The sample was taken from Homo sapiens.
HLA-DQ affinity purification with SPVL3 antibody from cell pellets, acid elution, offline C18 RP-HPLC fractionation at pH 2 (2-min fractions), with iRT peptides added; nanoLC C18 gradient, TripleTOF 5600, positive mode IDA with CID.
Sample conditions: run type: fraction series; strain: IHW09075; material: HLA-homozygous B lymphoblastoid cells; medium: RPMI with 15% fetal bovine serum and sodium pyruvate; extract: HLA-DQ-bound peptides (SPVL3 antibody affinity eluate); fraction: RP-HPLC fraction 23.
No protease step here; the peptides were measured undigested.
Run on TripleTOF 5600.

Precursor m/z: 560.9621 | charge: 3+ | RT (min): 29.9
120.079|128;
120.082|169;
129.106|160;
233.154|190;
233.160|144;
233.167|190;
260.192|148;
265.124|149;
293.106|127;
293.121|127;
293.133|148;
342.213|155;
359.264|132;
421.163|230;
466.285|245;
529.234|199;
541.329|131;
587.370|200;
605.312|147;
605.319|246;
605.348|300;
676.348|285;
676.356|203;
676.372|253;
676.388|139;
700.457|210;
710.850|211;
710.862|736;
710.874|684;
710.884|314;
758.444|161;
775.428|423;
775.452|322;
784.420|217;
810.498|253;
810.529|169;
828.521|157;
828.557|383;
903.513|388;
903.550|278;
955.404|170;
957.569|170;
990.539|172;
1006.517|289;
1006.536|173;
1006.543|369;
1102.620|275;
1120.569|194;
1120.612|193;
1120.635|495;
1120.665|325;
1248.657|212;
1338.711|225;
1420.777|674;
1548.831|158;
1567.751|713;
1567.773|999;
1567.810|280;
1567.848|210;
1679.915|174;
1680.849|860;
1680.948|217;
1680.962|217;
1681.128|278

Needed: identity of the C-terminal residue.
It is threonine (T).

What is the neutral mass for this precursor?
1679.864 Da, found by subtracting 1.00728 from the m/z and multiplying the difference by 3.

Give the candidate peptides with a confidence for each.
LFGDELCKVASLRET
Match confidence: 99%

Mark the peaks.
ion	m/z
y_14	1567.773
p	1680.849
y_13 2+	710.862
y_7	775.428
y_8	903.513
y_10-NH3	1102.620
y_5	605.319
y_11	1248.657
y_6	676.356
a_2	233.167
y_9	1006.536
F immonium	120.082

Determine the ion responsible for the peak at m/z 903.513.
m/z 903.513 is assigned as y_8, that is, the last 8 residues (KVASLRET), charge 1+.